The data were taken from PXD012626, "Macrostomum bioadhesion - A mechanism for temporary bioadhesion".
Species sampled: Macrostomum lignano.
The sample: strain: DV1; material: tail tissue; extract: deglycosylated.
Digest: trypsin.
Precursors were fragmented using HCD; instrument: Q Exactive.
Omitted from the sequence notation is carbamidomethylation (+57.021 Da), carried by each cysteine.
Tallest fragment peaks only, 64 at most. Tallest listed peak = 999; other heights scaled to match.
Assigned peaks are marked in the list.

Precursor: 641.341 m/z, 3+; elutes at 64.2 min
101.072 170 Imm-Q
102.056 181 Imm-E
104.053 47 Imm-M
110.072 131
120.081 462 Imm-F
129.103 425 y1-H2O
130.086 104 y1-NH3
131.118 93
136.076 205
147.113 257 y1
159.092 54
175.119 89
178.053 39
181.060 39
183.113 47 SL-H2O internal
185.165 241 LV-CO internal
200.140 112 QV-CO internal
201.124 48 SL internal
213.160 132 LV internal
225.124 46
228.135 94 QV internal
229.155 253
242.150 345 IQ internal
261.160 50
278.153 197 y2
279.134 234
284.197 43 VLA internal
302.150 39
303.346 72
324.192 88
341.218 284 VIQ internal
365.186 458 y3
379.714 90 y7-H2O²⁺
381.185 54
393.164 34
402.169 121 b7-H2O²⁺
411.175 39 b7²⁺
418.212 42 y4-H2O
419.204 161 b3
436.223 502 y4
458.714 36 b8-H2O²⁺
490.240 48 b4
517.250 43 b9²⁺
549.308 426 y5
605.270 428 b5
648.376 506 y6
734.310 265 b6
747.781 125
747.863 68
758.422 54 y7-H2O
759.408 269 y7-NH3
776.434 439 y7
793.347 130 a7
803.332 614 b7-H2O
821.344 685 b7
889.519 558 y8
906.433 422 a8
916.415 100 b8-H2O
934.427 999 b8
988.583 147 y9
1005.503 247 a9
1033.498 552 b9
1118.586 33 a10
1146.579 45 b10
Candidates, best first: {"RFDADESLVIQVLASMK": "99%"}
Chemical formula: C84H140N22O27S | Calculated mass: 1920.9979 Da | Intensity explained: 87% | From protein: Eukaryotic translation initiation factor 5A (A0A1I8HX51) | Residues: 131-147 | Order not shown by the fragments: R1-D3